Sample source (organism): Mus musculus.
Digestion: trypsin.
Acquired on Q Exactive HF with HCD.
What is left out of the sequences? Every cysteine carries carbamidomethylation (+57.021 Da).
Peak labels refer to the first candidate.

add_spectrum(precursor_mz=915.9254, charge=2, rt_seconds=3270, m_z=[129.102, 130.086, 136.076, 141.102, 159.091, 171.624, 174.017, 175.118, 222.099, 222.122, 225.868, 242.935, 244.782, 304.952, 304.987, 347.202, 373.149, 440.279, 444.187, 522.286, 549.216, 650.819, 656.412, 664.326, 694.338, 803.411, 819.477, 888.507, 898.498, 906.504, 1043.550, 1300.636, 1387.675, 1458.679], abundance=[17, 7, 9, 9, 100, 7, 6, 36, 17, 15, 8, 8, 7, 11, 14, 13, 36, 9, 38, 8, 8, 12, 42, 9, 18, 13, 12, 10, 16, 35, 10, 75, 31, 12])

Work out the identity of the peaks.
175.118: y1 +R
347.202: y3 +AT
656.412: y6 +PLV
819.477: y7 +Y
906.504: y8 +S
1043.550: y9 +H
522.286: y9²⁺
1300.636: y11 +PC
650.819: y11²⁺
1387.675: y12 +S
694.338: y12²⁺
373.149: b3 +DAW
444.187: b4 +A
888.507: y8-H2O
136.076: Y immonium
159.091: W immonium

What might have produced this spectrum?
DAWASPCHSYPLVATR (99%)

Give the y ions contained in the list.
y1, y3, y6, y7, y8, y9, y11 and y12.

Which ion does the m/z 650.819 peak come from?
m/z 650.819 is identified as y11²⁺, representing the last 11 residues (PCHSYPLVATR), charge 2+.

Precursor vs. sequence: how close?
The error is -8.5 ppm relative to the theoretical m/z of 915.9332.